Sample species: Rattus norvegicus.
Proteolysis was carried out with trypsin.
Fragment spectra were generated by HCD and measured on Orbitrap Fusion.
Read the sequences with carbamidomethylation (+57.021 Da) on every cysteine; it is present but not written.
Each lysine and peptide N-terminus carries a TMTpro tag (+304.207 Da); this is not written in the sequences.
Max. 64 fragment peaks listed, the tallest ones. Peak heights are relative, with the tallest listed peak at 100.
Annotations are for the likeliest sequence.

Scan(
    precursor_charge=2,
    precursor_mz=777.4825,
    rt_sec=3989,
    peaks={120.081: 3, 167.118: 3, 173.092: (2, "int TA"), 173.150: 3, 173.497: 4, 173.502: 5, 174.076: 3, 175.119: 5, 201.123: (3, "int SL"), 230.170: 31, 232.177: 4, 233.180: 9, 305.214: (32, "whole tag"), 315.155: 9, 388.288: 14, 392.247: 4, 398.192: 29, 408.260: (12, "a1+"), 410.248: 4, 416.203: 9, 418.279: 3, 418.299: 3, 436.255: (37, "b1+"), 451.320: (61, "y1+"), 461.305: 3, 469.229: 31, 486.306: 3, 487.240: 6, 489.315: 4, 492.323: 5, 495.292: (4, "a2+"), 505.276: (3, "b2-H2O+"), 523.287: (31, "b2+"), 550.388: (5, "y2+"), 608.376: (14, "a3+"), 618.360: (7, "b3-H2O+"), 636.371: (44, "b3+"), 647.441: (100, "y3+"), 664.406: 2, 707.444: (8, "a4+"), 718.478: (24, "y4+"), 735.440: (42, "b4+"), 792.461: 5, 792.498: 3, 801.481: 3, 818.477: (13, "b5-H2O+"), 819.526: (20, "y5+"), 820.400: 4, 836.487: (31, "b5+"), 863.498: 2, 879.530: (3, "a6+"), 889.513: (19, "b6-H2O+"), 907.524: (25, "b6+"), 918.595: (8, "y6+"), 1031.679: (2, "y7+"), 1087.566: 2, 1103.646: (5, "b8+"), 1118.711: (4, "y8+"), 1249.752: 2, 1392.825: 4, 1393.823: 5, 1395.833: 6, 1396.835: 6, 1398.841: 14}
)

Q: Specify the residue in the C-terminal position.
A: Residue: lysine (K).

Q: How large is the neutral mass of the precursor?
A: By the relation M = (m/z − 1.00728) × 2, M is 1552.950 Da.

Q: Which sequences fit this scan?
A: MSLVTAPVK
Certainty: firm, 99%

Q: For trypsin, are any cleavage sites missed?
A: No site was missed.

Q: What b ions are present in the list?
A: b1, b2, b3, b4, b5, b6 and b8.

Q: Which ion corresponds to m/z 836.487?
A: The ion at m/z 836.487 is b5+, corresponding to the first 5 residues (MSLVT), charge 1+.

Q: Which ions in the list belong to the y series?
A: y1, y2, y3, y4, y5, y6, y7 and y8.